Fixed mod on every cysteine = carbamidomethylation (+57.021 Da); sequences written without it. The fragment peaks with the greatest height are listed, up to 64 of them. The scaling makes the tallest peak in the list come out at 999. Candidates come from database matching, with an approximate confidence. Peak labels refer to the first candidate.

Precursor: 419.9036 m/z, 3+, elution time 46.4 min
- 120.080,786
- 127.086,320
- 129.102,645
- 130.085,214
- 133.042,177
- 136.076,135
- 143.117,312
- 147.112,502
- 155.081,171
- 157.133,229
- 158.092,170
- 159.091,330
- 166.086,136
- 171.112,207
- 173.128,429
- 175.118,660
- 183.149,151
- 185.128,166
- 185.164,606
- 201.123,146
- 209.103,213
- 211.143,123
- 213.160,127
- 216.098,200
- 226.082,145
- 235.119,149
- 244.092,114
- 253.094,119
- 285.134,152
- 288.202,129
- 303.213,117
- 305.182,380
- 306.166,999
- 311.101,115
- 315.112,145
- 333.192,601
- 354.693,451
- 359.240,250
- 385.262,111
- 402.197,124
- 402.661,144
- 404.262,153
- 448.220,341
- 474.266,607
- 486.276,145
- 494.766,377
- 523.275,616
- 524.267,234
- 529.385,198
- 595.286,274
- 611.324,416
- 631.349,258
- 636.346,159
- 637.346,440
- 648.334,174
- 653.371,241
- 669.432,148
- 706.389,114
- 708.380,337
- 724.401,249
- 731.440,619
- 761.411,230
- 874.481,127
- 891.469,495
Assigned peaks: 175.118: y1; 303.213: y2; 529.385: y4; 731.440: y6; 891.469: y7; 494.766: y8++; 523.275: y9++; 213.160: b2; 158.092: y1-NH3; 185.164: a2; 315.112: internal-GPC; 133.042: immonium C(cam)
Top candidate: VLGPCSDILKR, probability 0.99
PTMs: only the fixed ones; Molecular formula: C54H96N16O16S; Monoisotopic mass: 1256.6911 Da; Share of listed intensity explained: 23%; Species: Homo sapiens

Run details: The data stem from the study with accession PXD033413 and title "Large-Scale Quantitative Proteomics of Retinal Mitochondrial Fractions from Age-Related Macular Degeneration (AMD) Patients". The sample derives from Homo sapiens. Enzyme used for proteolysis: trypsin. Acquired on Orbitrap Fusion Lumos.